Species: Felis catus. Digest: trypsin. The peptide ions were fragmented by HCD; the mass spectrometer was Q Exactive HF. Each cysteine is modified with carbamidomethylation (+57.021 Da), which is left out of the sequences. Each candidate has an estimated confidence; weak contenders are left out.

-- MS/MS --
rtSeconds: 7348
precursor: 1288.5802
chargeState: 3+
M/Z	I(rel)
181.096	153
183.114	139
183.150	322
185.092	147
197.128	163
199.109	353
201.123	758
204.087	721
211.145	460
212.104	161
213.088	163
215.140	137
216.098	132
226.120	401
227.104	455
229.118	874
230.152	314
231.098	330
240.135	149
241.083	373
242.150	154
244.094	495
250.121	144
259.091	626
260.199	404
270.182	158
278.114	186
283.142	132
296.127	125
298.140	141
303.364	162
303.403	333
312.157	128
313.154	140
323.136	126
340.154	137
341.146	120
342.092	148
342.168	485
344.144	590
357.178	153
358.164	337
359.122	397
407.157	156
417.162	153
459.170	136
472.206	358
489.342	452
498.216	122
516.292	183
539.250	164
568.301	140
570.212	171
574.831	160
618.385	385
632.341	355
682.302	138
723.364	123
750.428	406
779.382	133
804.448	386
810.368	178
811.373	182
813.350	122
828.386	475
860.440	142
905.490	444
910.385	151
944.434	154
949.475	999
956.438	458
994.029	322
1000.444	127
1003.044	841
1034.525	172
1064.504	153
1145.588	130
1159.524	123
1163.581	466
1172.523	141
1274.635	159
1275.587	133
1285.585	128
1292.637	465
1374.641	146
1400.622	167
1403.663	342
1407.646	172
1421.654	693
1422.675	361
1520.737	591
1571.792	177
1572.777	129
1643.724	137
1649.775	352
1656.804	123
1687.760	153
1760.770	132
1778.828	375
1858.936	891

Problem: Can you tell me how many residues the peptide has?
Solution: It has 33 residues.

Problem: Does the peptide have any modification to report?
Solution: Yes, the peptide bears acetylation on the N-terminus.

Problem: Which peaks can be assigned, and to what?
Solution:
* 260.20 = y2
* 489.34 = y4
* 618.39 = y5
* 804.45 = y7
* 905.49 = y8
* 1034.53 = y9
* 1163.58 = y10
* 1292.64 = y11
* 1421.65 = y12
* 1520.74 = y13
* 1649.78 = y14
* 1778.83 = y15
* 342.17 = b3
* 828.39 = b7
* 956.44 = b8
* 1172.52 = b10
* 1285.59 = b11
* 1400.62 = b12
* 1643.72 = b14
* 1145.59 = y10-18
* 1274.64 = y11-18
* 1275.59 = y11-17
* 1403.66 = y12-18
* 1159.52 = y20-18^2
* 682.30 = b6-17
* 810.37 = b7-18
* 813.35 = b14-18^2
* 340.15 = internal ELD-18
* 344.14 = internal DID
* 357.18 = internal LDQ
* 358.16 = internal ELD
* 359.12 = internal DQD
* 417.16 = internal EETG
* 459.17 = internal DLDD
* 472.21 = internal LDQD
* 811.37 = b7-18 iso1

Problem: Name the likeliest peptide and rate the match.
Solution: [Acetyl]-ADIDNKEQSELDQDLDDVEEVEEEETGEETKIK (firm)

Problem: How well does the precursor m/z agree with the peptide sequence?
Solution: By calculation the m/z is 1288.5782, which means an error of +1.6 ppm.

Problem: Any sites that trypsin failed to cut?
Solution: 2 in total, after K6 and K31.

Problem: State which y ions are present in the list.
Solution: y2, y4, y5, y7, y8, y9, y10, y11, y12, y13, y14 and y15.

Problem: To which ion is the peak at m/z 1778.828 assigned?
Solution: The signal at m/z 1778.828 is annotated y15: the last 15 residues (EEVEEEETGEETKIK), charge 1+.